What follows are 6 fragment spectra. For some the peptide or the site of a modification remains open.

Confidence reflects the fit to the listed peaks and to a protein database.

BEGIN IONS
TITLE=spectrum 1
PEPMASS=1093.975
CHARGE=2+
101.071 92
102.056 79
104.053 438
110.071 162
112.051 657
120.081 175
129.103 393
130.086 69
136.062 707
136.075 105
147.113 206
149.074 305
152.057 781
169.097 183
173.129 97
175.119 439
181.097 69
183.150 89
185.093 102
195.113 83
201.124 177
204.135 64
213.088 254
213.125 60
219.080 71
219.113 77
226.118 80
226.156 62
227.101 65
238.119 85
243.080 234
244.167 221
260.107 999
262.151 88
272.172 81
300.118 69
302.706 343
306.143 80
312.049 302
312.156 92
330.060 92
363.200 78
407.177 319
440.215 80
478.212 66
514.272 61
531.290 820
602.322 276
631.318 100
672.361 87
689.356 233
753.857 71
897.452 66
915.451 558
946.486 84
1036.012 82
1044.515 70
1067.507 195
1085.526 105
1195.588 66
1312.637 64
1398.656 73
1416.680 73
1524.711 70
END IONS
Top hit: MQFASPDVQTS[Phospho]PESAPATSR (confidence 85%); alternatively MQFASPDVQT[Phospho]SPESAPATSR (confidence 10%)
The peaks do not settle the modification site.
Mods: phosphorylation on S11; Explained intensity: 50%; Backbone bonds with an ion: 10 of 19; Neutral mass: 2185.935 Da
Identified fragments for the first candidate: y1+ at 175.119, y2+ at 262.151, y3+ at 363.200, y5+ at 531.290, y6+ at 602.322, y7+ at 689.356, y9+ at 915.451, b2+ at 260.107, b3+ at 407.177, b4+ at 478.212, y9-H2O+ at 897.452, y11-H3PO4+ at 1085.526, y13-H3PO4+ at 1312.637, y15-H3PO4+ at 1524.711, b2-NH3+ at 243.080, int AP at 169.097, int SP at 185.093, int PD at 213.088, int FA at 219.113, int PE at 227.101, int SPD at 300.118, int FAS at 306.143, int PDV at 312.156, int PDVQ at 440.215, Imm-Q at 101.071, Imm-E at 102.056, Imm-M at 104.053, Imm-F at 120.081

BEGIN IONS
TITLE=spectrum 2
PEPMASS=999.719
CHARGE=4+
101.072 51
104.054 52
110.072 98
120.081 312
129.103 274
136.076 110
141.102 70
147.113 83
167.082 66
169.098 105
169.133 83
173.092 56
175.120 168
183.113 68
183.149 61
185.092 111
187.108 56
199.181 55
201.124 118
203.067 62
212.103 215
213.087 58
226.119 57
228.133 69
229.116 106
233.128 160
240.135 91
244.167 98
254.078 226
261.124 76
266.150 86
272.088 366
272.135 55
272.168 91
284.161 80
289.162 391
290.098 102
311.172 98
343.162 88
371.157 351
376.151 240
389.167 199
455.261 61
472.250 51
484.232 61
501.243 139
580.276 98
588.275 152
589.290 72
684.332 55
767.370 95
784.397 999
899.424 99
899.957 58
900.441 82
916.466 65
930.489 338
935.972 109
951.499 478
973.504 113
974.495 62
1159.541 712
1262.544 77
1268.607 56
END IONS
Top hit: DSSVISLDRPDT[Phospho]PESGLNMTAGVVTTIPYDPVSPDNR (confidence 70%); alternatively DSSVISLDRPDTPES[Phospho]GLNMTAGVVTTIPYDPVSPDNR (confidence 10%)
The peaks do not settle the modification site.
Neutral mass: 3994.847 Da
Identified fragments for the first candidate: y1+ at 175.120, y2+ at 289.162, y4+ at 501.243, y5+ at 588.275, y7+ at 784.397, y8+ at 899.424, y10+ at 1159.541, y10++ at 580.276, y18++ at 951.499, b2+ at 203.067, b3+ at 290.098, b4+ at 389.167, b6+ at 589.290, b9+ at 973.504, y2-NH3+ at 272.135, y7-NH3+ at 767.370, b3-H2O+ at 272.088, b4-H2O+ at 371.157, b12-H3PO4+ at 1268.607, int SP-H2O at 167.082, int SV-H2O at 169.098, int TA at 173.092, int IS-H2O at 183.113, int SP at 185.092, int SV at 187.108, int IS at 201.124, int PD at 213.087, int LN at 228.133, int PY-CO at 233.128, int PY at 261.124, int PVS-H2O at 266.150, int PVS at 284.161, int PYD at 376.151, int SLDR at 472.250, Imm-M at 104.054, Imm-Y at 136.076

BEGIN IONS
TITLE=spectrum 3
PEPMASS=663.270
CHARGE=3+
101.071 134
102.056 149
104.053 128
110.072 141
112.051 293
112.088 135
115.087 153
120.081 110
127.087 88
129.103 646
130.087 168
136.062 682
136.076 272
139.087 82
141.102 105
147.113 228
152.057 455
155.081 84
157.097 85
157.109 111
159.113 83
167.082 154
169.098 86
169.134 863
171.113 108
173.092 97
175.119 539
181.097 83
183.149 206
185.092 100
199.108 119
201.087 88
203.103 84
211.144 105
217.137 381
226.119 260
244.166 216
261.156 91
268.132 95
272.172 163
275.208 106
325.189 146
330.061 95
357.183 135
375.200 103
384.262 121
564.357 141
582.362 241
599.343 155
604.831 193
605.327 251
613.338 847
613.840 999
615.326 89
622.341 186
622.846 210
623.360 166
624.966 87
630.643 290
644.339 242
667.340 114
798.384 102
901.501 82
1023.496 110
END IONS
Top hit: LMPS[Phospho]TSST[Phospho]PQMYNDKK (confidence 15%); alternatively LMPSTSS[Phospho]T[Phospho]PQMYNDKK (confidence 15%); alternatively LMPSTS[Phospho]ST[Phospho]PQMYNDKK (confidence 10%); alternatively LMPS[Phospho]TSS[Phospho]TPQMYNDKK (confidence 10%)
The peaks do not settle the modification site.
Neutral mass: 1986.788 Da
Identified fragments for the first candidate: y1+ at 147.113, y2+ at 275.208, y5+ at 667.340, y6+ at 798.384, y8+ at 1023.496, y1-H2O+ at 129.103, y1-NH3+ at 130.087, a2+ at 217.137, Imm-Q at 101.071, Imm-M at 104.053, Imm-Y at 136.076

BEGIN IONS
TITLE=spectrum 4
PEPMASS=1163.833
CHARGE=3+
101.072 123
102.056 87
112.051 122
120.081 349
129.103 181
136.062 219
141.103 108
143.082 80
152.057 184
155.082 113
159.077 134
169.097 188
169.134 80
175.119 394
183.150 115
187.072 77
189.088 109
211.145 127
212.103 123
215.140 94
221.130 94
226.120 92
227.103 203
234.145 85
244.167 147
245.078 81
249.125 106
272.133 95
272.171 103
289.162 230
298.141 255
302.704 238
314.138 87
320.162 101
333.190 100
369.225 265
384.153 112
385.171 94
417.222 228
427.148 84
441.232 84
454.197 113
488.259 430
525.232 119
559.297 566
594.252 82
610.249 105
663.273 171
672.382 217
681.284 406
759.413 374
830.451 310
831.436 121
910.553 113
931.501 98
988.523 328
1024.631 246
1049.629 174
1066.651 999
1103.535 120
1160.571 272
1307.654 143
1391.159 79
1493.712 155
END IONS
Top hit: S[Phospho]SSTGPEAPLTEAEDEDSIGEFGDGTASLAAQNR (confidence 25%); alternatively SSST[Phospho]GPEAPLTEAEDEDSIGEFGDGTASLAAQNR (confidence 20%); alternatively SSS[Phospho]TGPEAPLTEAEDEDSIGEFGDGTASLAAQNR (confidence 20%); alternatively SS[Phospho]STGPEAPLTEAEDEDSIGEFGDGTASLAAQNR (confidence 15%)
The peaks do not settle the modification site.
Neutral mass: 3488.477 Da
Identified fragments for the first candidate: y1+ at 175.119, y2+ at 289.162, y3+ at 417.222, y4+ at 488.259, y5+ at 559.297, y6+ at 672.382, y7+ at 759.413, y8+ at 830.451, y9+ at 931.501, y10+ at 988.523, y12+ at 1160.571, y15+ at 1493.712, y2-NH3+ at 272.133, int PEA at 298.141, int TGPE at 385.171, Imm-Q at 101.072, Imm-E at 102.056, Imm-F at 120.081

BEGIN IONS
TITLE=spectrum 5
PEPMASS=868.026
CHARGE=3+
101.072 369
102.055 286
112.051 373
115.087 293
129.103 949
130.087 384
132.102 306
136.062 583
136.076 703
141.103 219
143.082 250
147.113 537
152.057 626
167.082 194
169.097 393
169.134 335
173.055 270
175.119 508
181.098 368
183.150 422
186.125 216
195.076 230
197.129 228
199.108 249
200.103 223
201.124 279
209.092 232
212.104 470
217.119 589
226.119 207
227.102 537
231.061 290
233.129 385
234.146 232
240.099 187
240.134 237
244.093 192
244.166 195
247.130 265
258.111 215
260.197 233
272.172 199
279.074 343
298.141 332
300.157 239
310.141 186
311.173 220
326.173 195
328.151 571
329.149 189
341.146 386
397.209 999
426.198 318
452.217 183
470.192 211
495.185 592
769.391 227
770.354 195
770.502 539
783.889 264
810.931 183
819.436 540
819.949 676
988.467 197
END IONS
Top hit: KVLTEQEGDGDGDGDGDS[Phospho]DDGSIIK (confidence 35%); alternatively KVLTEQEGDGDGDGDGDSDDGS[Phospho]IIK (confidence 20%); alternatively KVLT[Phospho]EQEGDGDGDGDGDSDDGSIIK (confidence 5%)
The peaks do not settle the modification site.
Neutral mass: 2601.056 Da
Identified fragments for the first candidate: y1+ at 147.113, y2+ at 260.197, y1-H2O+ at 129.103, y1-NH3+ at 130.087, y10-H3PO4+ at 988.467, Imm-Q at 101.072, Imm-E at 102.055

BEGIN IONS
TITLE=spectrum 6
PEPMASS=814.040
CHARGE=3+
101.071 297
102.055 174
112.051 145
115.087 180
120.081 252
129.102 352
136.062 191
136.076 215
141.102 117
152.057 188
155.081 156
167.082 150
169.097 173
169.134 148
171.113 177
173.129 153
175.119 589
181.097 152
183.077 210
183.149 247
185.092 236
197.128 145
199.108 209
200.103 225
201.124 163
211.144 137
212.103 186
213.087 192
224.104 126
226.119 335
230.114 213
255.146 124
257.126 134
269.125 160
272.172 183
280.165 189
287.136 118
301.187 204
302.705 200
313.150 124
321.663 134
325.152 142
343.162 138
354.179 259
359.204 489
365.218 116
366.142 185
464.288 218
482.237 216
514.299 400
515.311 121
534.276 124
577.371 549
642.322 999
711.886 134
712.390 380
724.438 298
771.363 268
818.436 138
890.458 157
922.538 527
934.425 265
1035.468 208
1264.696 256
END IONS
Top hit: KSSIVS[Phospho]ITTVT[Phospho]QTYEPADSPR (confidence 30%); alternatively KSSIVS[Phospho]ITT[Phospho]VTQTYEPADSPR (confidence 15%); alternatively KSSIVSIT[Phospho]TVT[Phospho]QTYEPADSPR (confidence 15%); alternatively KSSIVSITT[Phospho]VT[Phospho]QTYEPADSPR (confidence 5%)
The peaks do not settle the modification site.
Neutral mass: 2439.098 Da
Identified fragments for the first candidate: y1+ at 175.119, y2+ at 272.172, y3+ at 359.204, y6+ at 642.322, y6++ at 321.663, y7+ at 771.363, y8+ at 934.425, y9+ at 1035.468, y2-NH3+ at 255.146, y6-NH3++ at 313.150, b2-NH3+ at 199.108, Imm-Q at 101.071, Imm-E at 102.055, Imm-Y at 136.076

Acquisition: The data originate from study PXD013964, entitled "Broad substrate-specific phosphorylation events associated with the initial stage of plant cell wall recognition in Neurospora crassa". The sample was obtained from Neurospora crassa. Digest: trypsin. What were the spectra measured on? Q Exactive.